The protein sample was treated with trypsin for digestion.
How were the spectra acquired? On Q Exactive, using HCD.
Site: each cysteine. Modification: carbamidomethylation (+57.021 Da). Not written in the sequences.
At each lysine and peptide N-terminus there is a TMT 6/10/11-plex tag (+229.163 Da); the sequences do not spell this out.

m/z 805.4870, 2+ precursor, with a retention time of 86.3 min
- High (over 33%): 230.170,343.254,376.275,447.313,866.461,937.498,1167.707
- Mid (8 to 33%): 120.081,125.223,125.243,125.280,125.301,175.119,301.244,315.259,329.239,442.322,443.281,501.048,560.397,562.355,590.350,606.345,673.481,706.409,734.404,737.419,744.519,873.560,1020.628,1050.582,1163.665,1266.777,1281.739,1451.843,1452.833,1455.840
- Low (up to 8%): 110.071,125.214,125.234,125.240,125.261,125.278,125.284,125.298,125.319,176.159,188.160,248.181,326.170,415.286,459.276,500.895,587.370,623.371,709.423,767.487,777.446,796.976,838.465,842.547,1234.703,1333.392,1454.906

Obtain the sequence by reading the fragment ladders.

For precursor m/z 805.4870 and charge 2+: neutral mass 1608.959 Da.

y ions in order from the C-terminus, measured from water plus a proton (19.018):
y1 376.275: +357.257 = K(+229.16)
y2 447.313: +71.038 = A
y3 560.397: +113.084 = L/I
y4 673.481: +113.084 = L/I
y5 744.519: +71.038 = A
y6 873.560: +129.041 = E
y7 1020.628: +147.068 = F
y8 1167.707: +147.079 = F
y9 1281.739: +114.032 = N
Delta mass, final y ion to intact peptide (MH+): 328.23 = V with the terminal +229.16

b series (read from the N-terminus; start 1.007, a proton):
b1 329.239: +328.232 = V with the terminal +229.16
b2 443.281: +114.042 = N
b3 590.350: +147.069 = F
b4 737.419: +147.069 = F
b5 866.461: +129.042 = E
b6 937.498: +71.037 = A
b7 1050.582: +113.084 = L/I
b8 1163.665: +113.083 = L/I
b9 1234.703: +71.038 = A
Delta (MH+ - H2O - last b): 357.25 = K(+229.16)

The assignment is VNFFEALIAK, and calculation gives its mass as 1608.965 Da. Note that the steps do not separate L from I.

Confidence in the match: 0.99
Annotated peaks: 120.081: imm. F, 230.170: cleaved tag, 301.244: a1, 329.239: b1, 376.275: y1, 415.286: a2, 443.281: b2, 447.313: y2, 560.397: y3, 562.355: a3, 590.350: b3, 673.481: y4, 709.423: a4, 737.419: b4, 744.519: y5, 796.976: p-NH3²⁺, 838.465: a5, 866.461: b5, 873.560: y6, 937.498: b6, 1020.628: y7, 1050.582: b7, 1163.665: b8, 1167.707: y8, 1234.703: b9, 1281.739: y9